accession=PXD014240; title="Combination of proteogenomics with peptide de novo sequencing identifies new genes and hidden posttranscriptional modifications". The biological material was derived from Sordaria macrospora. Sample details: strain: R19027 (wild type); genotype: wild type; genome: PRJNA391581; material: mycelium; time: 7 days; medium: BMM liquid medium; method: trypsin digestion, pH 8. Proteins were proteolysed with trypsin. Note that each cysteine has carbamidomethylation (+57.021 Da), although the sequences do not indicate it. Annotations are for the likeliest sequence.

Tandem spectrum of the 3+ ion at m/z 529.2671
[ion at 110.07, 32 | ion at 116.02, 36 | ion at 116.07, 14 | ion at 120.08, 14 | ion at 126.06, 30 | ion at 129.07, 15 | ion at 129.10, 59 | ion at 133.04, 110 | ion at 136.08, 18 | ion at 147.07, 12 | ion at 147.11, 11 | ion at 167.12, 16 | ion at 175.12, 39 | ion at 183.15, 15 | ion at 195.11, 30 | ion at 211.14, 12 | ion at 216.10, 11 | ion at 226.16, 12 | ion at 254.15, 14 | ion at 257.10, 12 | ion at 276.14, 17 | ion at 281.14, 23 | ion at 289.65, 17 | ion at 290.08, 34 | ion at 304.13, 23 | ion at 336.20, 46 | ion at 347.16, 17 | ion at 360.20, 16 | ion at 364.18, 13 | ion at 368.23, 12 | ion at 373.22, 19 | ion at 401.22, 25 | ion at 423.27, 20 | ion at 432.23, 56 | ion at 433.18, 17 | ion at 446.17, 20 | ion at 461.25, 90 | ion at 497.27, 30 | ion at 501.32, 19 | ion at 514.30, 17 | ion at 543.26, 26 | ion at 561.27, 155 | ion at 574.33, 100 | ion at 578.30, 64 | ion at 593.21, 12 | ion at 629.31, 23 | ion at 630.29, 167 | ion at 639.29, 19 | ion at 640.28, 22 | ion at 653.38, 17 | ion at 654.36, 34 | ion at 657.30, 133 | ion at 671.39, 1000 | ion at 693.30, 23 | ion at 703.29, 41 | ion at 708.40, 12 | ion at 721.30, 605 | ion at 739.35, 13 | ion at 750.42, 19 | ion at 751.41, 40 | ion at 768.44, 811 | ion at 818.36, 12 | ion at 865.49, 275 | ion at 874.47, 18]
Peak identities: 175.12 [y1], 360.20 [y3], 461.25 [y4], 574.33 [y5], 671.39 [y6], 336.20 [y6++], 768.44 [y7], 865.49 [y8], 276.14 [b2], 432.23 [b4], 561.27 [b5], 281.14 [b5++], 721.30 [b6], 818.36 [b7], 653.38 [y6-H2O], 654.36 [y6-NH3], 750.42 [y7-H2O], 751.41 [y7-NH3], 368.23 [b4-CH4SO], 497.27 [b5-CH4SO], 543.26 [b5-H2O], 657.30 [b6-CH4SO], 703.29 [b6-H2O], 693.30 [a6], 167.12 [int PP-CO], 183.15 [int PL-CO], 195.11 [int PP], 211.14 [int PL], 216.10 [int TN], 290.08 [int EC], 304.13 [int M(+15.99)GV], 433.18 [int M(+15.99)GVE], 446.17 [int GVEC], 133.04 [imm(C(cam))]
Candidate peptides:
* KM(+15.99)GVECPPPLTNAR [99%]
Molecular formula: C66H112N20O21S2 | Monoisotopic mass: 1584.7752 Da | Explained intensity: 83% | Bond coverage: 10 of 13 | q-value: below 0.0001 | Observed mass: 1584.779 Da | Order not shown by the fragments: K1-M2, G3-V4, N12-A13